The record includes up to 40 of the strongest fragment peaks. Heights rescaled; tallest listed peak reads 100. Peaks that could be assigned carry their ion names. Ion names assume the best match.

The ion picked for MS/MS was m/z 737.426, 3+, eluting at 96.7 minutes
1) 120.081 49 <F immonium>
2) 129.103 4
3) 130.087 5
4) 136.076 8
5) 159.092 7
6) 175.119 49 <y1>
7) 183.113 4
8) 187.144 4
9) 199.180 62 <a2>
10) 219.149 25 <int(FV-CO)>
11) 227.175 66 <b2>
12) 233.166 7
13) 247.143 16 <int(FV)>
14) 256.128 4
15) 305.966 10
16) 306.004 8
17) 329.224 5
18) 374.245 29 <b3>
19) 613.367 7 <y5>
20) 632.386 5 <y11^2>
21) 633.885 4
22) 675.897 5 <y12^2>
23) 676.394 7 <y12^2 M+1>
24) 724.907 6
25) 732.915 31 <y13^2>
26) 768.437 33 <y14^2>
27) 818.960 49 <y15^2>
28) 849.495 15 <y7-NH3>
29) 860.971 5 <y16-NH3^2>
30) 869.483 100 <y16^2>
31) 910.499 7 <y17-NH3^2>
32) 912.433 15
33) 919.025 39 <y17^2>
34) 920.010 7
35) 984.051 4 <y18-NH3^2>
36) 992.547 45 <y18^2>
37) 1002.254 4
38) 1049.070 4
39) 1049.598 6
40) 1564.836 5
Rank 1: ILFVTTANSLGNIPRPLLDR (0.99)
Mods: none
Intensity explained: 85%
Protein match: Lon protease (lon, Q180E4)
Residues: 472-491
Species: Clostridioides difficile
Measured neutral mass: 2209.256 Da

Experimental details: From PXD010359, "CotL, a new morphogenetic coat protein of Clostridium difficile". Source organism: Clostridioides difficile 630. The study characterises CotL, a spore coat protein of Clostridioides difficile needed for assembly of the spore coat and exosporium. Shotgun proteomics of purified spores was used to identify spore proteins. Only one run, from strain 630 spores, is deposited here. Conditions of this sample: strain: 630; material: spores; extract: total spore proteins, urea 8 M. The enzyme used for digestion was trypsin. Spectra were recorded on Q Exactive HF using HCD fragmentation.